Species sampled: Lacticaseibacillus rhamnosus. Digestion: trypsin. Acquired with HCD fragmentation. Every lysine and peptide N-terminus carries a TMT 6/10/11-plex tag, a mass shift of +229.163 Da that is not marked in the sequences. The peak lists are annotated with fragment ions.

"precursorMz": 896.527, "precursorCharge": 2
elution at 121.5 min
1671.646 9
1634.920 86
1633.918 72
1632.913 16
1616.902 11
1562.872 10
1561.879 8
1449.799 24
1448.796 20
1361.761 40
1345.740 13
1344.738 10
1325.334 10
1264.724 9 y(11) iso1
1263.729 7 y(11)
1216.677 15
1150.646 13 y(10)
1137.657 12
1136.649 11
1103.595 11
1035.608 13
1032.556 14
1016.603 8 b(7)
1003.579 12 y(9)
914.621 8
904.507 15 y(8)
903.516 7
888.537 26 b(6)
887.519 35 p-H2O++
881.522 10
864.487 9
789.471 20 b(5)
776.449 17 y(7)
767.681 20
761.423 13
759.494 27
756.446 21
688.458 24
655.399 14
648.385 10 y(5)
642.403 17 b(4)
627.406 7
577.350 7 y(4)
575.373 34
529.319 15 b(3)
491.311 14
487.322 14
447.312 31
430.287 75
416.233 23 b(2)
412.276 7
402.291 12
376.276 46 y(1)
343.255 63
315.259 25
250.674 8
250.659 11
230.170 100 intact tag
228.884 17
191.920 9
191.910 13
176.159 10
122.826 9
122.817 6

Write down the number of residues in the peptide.
14 residues.

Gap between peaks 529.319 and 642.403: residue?
A residue mass of 113.084, that of leucine or isoleucine (L/I), matches the observed gap of 113.084.

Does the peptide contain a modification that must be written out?
No, there is none to report.

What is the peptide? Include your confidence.
ADLLFVQGAAGSGK
ID confidence: firm
Likely interfering peptide: LSPQTFEALQAK (2+), giving b(2) 430.287, y(2) 447.312, y(3) 575.373, b(4) 655.399, y(4) 688.458, b(5) 756.446, y(5) 759.494, b(6) 903.516, b(7) 1032.556, y(7) 1035.608, b(8) 1103.595, y(8) 1136.649, b(9) 1216.677, b(10) 1344.738, y(10) 1361.761, y(11) 1448.796